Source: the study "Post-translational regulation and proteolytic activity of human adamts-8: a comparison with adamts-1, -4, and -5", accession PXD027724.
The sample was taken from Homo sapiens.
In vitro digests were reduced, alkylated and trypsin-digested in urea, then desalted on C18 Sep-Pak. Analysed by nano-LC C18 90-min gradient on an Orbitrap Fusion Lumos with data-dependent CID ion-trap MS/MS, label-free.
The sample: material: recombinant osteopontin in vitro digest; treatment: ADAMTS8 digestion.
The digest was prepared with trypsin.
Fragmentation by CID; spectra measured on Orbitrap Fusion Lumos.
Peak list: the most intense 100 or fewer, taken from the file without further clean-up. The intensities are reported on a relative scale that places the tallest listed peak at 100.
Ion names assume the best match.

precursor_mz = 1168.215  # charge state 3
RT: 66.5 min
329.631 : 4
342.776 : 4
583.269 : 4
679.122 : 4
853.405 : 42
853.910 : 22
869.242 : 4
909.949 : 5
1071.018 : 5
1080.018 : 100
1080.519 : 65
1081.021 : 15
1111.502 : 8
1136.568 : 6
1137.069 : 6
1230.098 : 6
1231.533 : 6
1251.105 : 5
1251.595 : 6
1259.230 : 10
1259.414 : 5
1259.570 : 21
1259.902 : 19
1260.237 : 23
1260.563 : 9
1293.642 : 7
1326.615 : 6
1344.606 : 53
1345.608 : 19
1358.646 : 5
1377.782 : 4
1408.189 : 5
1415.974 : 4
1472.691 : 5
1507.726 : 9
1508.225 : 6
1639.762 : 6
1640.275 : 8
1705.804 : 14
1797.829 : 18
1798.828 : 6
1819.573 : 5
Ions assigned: [(1111.502, "y_9"), (1705.804, "y_15"), (853.405, "y_15²⁺"), (909.949, "y_16²⁺ +L"), (1080.018, "y_19²⁺ +PEN"), (1136.568, "y_20²⁺ +I"), (1293.642, "y_23²⁺ +KDA"), (1507.726, "y_27²⁺"), (1639.762, "y_29²⁺ +C[+47.9847]I"), (1231.533, "b_11"), (1344.606, "b_12 +I"), (1797.829, "b_16"), (1071.018, "y_19-H2O²⁺"), (1326.615, "b_12-H2O"), (853.910, "y_15²⁺ isotope"), (1080.519, "y_19²⁺ isotope"), (1081.021, "y_19²⁺ 2nd isotope"), (1137.069, "y_20²⁺ isotope"), (1345.608, "b_12 isotope"), (1508.225, "y_27²⁺ isotope"), (1640.275, "y_29²⁺ isotope"), (1798.828, "b_16 isotope")]
Top candidate: SHC[+47.9847]IAEVEKDAIPENLPPLTADFAEDKDVC[+57.0215]K
Conf.: outside chance, 35%
Measured neutral mass: 3501.623 Da